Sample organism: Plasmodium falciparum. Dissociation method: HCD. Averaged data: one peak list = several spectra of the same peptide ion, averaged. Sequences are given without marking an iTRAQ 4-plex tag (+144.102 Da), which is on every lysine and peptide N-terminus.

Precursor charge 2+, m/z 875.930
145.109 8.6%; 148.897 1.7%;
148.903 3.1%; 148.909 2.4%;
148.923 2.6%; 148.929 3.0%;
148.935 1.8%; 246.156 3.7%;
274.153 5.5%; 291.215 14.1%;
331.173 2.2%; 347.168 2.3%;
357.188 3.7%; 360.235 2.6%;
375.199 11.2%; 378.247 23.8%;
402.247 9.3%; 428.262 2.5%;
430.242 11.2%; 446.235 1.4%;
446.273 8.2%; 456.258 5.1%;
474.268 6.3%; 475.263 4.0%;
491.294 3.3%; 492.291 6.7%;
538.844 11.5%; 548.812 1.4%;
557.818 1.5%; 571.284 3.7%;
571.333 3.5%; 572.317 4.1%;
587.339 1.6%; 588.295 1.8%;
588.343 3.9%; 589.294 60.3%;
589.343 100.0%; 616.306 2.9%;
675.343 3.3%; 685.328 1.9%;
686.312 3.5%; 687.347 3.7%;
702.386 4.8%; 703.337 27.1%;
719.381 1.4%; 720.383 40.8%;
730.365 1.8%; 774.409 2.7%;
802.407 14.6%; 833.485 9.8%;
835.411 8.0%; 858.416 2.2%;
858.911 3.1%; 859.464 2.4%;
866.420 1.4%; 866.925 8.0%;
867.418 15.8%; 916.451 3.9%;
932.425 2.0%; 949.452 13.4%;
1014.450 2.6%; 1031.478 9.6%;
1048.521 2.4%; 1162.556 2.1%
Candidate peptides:
  ETVDNVNDMPNSK, firm
Modified residues: only the fixed ones | Molecular formula: C66[13C]6H119N19[15N]2O27S | Calculated mass: 1749.8447 Da | Explained intensity: 81% | Backbone bonds with an ion: 12 of 12 | Stretches of unproven order: none
Identified fragments: 145.109: tag ion; 246.156: a1; 274.153: b1; 291.215: y1; 357.188: b2-H2O; 360.235: y2-H2O; 375.199: b2; 378.247: y2; 446.273: a3; 456.258: b3-H2O; 474.268: b3; 475.263: y3-NH3; 492.291: y3; 571.284: b4-H2O; 571.333: y4-H2O; 572.317: y4-NH3; 589.294: b4; 589.343: y4; 675.343: a5; 685.328: b5-H2O; 686.312: b5-NH3; 703.337: b5; 720.383: y5; 774.409: a6; 802.407: b6; 835.411: y6; 866.925: prec-H2O 2+; 867.418: prec-NH3 2+; 916.451: b7; 932.425: y7-NH3; 949.452: y7; 1014.450: b8-NH3; 1031.478: b8; 1048.521: y8